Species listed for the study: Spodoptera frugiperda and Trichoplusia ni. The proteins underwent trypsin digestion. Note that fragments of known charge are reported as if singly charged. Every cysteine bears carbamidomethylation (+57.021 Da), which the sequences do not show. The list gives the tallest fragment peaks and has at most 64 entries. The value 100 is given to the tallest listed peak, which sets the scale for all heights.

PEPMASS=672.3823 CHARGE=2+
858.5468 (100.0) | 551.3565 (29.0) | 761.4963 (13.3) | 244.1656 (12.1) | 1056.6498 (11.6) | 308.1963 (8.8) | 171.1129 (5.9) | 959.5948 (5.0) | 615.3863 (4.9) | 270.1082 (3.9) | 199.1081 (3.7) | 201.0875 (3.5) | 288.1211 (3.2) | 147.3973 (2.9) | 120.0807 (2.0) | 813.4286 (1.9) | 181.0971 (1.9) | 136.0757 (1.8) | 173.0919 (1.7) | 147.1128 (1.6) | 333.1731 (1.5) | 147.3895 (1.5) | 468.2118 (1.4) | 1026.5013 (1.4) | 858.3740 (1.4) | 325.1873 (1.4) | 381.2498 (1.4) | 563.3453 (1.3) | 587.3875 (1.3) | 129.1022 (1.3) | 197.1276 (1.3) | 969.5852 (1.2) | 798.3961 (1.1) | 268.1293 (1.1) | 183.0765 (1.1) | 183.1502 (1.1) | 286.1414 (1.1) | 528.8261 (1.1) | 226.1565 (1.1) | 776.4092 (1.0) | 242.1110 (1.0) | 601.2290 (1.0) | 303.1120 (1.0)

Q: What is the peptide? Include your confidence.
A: EASPTPPIPPLPK
P(correct): 0.99
Competing matches: none close

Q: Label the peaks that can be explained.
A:
129.10  y1-18
147.11  y1
171.11  int(PT-28)
173.09  a2
181.10  int(PT-18)
183.08  b2-18
199.11  int(PT)
201.09  b2
226.16  y2-18
244.17  y2
268.13  int(SPT-18)
270.11  b3-18
286.14  int(SPT)
288.12  b3
308.20  int(PPI)
381.25  y7^2
468.21  b5-18
528.83  y10^2
551.36  y5
563.35  y11-18^2
615.39  int(PPIPPL)
761.50  y7
858.55  y8
959.59  y9
1056.65  y10

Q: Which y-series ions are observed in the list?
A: y1, y2, y5, y7, y8, y9 and y10.